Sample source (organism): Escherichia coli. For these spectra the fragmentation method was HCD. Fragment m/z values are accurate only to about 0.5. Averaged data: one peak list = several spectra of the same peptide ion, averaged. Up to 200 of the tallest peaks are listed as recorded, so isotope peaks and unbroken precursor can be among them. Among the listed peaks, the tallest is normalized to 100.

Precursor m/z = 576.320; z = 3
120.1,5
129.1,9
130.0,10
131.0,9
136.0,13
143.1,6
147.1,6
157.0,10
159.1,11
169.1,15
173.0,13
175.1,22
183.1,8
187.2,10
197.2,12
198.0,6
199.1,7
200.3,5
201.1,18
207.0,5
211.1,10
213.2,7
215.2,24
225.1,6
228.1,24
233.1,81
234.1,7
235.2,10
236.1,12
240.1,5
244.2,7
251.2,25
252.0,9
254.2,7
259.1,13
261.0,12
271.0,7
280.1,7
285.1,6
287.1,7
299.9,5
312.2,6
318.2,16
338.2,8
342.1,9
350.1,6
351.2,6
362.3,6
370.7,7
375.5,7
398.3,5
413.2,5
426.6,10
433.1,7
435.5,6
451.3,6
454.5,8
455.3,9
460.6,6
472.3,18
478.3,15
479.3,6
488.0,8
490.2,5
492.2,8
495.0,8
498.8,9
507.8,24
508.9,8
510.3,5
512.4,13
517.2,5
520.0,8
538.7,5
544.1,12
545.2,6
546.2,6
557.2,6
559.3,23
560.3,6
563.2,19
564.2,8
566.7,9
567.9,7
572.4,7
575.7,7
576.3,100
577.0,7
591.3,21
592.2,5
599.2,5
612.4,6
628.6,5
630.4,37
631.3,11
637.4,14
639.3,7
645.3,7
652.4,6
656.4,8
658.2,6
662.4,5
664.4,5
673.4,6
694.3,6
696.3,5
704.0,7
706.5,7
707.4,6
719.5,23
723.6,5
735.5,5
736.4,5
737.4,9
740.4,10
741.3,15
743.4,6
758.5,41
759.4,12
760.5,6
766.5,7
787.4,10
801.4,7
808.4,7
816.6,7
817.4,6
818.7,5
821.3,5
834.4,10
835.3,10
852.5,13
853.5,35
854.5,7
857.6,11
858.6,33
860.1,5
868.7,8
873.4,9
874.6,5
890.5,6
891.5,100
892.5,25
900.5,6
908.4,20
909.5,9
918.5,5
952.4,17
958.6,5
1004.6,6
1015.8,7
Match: VQLNGSGLTVQASPLSR
Confidence in the match: 99%
Modifications: none; Formula: C73H127N23O25; Theoretical neutral mass: 1725.9373 Da; Share of listed intensity explained: 15%; Protein's organism: Escherichia coli
Fragment ions:
mz,ion
175.1,y1
472.3,y4
559.3,y5
630.4,y6
758.5,y7
857.6,y8
228.1,b2
455.3,b4
656.4,b7
244.2,y2-H2O
740.4,y7-H2O
211.1,b2-NH3
852.5,b9-H2O
560.3,y5 isotope
631.3,y6 isotope
759.4,y7 isotope